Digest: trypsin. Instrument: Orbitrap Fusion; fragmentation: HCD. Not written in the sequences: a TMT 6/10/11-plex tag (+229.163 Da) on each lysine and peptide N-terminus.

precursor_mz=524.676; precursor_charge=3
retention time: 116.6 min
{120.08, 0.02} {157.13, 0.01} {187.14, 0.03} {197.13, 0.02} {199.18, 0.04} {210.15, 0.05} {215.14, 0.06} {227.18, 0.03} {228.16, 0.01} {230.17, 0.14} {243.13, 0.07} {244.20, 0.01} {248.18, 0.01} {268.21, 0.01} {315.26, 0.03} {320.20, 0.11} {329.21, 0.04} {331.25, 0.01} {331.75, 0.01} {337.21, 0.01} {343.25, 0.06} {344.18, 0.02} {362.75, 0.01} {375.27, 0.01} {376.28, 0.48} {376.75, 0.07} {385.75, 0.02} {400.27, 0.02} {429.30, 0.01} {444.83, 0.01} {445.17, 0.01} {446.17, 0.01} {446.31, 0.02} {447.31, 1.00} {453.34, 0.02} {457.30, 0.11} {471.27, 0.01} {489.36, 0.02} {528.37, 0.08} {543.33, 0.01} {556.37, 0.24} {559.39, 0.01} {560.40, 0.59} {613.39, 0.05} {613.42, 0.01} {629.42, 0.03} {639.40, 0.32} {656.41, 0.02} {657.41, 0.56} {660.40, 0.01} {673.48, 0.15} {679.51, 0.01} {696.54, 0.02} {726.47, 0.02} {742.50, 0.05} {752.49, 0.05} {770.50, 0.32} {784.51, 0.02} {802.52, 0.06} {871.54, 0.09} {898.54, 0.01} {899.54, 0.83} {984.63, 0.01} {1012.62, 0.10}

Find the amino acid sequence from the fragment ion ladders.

The precursor is at m/z 524.676, its charge is 3+, and its neutral mass is 1571.006 Da.

y ladder as read from the C-terminus, with water plus a proton (19.018) as the base:
y1 376.28: +357.26 = K(+229.16)
y2 447.31: +71.03 = A
y3 560.40: +113.09 = L/I
y4 673.48: +113.08 = L/I
y5 802.52: +129.04 = E
Difference between MH+ and the last y ion: 769.49 = unidentified residues

Stepping through the b ions from the N-terminus, beginning from a proton (1.007):
b1 343.25: +342.24 = L/I with the terminal +229.16
b2 400.27: +57.02 = G
b3 457.30: +57.03 = G
b4 556.37: +99.07 = V
b5 657.41: +101.04 = T
b6 770.50: +113.09 = L/I
b7 899.54: +129.04 = E
b8 1012.62: +113.08 = L/I
From the last b ion to the whole peptide (MH+ - H2O): 541.38 = unidentified residues

Calculated mass 1571.006 Da; matched peptide IGGVTLEILAK. Caveat: nothing in these steps tells L from I.

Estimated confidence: confident
Ions assigned:
376.28	y1
447.31	y2
560.40	y3
673.48	y4
802.52	y5
343.25	b1
400.27	b2
457.30	b3
556.37	b4
657.41	b5
770.50	b6
899.54	b7
1012.62	b8
784.51	y5-H2O
639.40	b5-H2O
752.49	b6-H2O
315.26	a1
429.30	a3
528.37	a4
629.42	a5
742.50	a6
871.54	a7
984.63	a8
187.14	internal TL-CO
197.13	internal TL-H2O
199.18	internal IL-CO
215.14	internal TL
227.18	internal IL
243.13	internal LE
344.18	internal TLE
230.17	intact tag